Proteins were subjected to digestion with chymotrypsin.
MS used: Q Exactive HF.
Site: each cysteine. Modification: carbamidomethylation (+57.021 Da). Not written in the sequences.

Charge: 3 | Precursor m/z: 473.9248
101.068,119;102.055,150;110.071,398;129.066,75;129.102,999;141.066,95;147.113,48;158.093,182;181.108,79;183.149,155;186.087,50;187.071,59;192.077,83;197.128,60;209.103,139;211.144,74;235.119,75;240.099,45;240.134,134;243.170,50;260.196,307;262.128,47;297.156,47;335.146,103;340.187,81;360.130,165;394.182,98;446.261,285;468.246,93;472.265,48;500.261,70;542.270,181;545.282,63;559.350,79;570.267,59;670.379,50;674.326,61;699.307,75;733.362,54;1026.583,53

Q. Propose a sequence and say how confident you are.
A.
1. NAAHPIEQIGEKL | 99%

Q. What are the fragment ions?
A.
Imm-E	102.055
Imm-H	110.071
a2	158.093
b2	186.087
b3-NH3	240.099
y2-NH3	243.170
y2	260.196
PIE internal	340.187
b4	394.182
y4	446.261
p-NH3 3+	468.246
y5	559.350
y6-NH3	670.379
b7	733.362
y9	1026.583

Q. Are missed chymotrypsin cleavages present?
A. None.

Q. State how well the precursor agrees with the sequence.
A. The m/z should be 473.9245 in theory, so the error is +0.6 ppm.